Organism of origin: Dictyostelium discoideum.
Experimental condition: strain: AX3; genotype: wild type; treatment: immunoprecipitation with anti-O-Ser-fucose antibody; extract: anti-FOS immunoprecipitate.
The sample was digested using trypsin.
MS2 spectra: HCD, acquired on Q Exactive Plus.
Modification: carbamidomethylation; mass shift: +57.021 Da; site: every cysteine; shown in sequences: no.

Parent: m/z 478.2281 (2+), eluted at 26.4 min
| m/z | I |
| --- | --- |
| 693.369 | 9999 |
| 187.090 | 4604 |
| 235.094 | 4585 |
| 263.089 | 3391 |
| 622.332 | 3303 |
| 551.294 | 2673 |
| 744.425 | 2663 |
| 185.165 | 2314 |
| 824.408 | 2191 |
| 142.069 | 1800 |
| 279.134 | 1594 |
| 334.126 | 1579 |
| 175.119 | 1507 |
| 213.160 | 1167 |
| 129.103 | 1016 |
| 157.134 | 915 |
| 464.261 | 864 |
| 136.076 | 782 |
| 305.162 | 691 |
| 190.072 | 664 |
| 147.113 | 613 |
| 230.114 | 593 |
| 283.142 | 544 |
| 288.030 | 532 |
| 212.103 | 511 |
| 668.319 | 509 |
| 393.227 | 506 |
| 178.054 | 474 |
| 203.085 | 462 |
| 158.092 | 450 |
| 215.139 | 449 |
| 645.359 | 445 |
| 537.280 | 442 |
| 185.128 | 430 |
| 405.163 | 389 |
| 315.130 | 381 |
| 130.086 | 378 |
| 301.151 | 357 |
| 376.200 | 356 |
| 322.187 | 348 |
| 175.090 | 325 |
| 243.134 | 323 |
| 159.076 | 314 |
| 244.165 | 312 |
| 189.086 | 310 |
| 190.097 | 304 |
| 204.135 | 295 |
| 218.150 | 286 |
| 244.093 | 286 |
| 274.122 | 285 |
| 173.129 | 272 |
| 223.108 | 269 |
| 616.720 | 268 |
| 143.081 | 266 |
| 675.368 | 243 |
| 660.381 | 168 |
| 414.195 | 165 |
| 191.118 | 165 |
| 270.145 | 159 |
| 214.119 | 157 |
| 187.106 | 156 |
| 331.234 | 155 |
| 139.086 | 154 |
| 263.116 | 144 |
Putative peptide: MMAASAAFR
Conf.: 99%
Chemical formula: C40H66N12O11S2; Mass error: +0.1 ppm; Intensity explained: 57%; Bonds covered: 8 of 8; From protein: Calcium-binding protein P (cbpP, P35085); Taxon: Dictyostelium discoideum
Ions assigned: y1 at 175.119; y2 at 322.187; y3 at 393.227; y4 at 464.261; y5 at 551.294; y6 at 622.332; y7 at 693.369; y8 at 824.408; b2 at 263.089; b3 at 334.126; b4 at 405.163; y1-NH3 at 158.092; y2-NH3 at 305.162; y3-NH3 at 376.200; a2 at 235.094; int(AA) at 143.081; int(AS) at 159.076; int(MA-CO) at 175.090; int(MA) at 203.085; int(AAS-H2O) at 212.103; int(AAS) at 230.114; int(MAA) at 274.122; int(AASA) at 301.151